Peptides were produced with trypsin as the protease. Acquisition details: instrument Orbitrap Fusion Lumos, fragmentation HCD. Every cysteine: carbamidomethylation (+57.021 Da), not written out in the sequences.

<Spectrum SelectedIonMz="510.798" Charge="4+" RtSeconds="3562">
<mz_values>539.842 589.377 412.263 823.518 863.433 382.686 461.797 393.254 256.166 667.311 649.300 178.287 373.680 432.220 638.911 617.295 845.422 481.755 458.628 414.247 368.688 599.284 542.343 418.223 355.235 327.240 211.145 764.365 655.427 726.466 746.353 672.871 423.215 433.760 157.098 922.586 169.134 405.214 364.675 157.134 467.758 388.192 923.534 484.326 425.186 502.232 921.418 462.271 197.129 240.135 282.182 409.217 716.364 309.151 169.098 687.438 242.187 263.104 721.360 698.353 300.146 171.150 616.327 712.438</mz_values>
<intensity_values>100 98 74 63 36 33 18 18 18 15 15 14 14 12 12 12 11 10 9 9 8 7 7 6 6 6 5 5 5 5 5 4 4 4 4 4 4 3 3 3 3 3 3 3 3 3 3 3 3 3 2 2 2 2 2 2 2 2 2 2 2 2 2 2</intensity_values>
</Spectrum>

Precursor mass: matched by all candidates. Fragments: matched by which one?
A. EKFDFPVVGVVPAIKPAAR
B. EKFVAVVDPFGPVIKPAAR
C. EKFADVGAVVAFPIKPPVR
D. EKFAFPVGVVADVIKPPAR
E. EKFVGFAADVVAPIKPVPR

The answer is EKFDFPVVGVVPAIKPAAR, option A.

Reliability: 0.99
Annotated peaks: internal VG = 157.10 | internal PA = 169.10 | internal PV-CO = 169.13 | internal PV = 197.13 | b2-H2O = 240.14 | internal IK = 242.19 | internal VVG = 256.17 | internal FD = 263.10 | internal PAI = 282.18 | internal VVGV = 355.24 | b6-H2O²⁺ = 373.68 | b6²⁺ = 382.69 | b3-NH3 = 388.19 | y12³⁺ = 393.25 | b3 = 405.21 | y8²⁺ = 412.26 | y4 = 414.25 | b7-H2O²⁺ = 423.22 | b7²⁺ = 432.22 | y14³⁺ = 458.63 | y9²⁺ = 461.80 | b8²⁺ = 481.76 | b4-H2O = 502.23 | y11²⁺ = 539.84 | y5 = 542.34 | y12²⁺ = 589.38 | y13²⁺ = 638.91 | b5-H2O = 649.30 | y6 = 655.43 | b5 = 667.31 | y14²⁺ = 687.44 | y7 = 726.47 | b6-H2O = 746.35 | b6 = 764.37 | y8 = 823.52 | b7-H2O = 845.42 | b7 = 863.43 | y9 = 922.59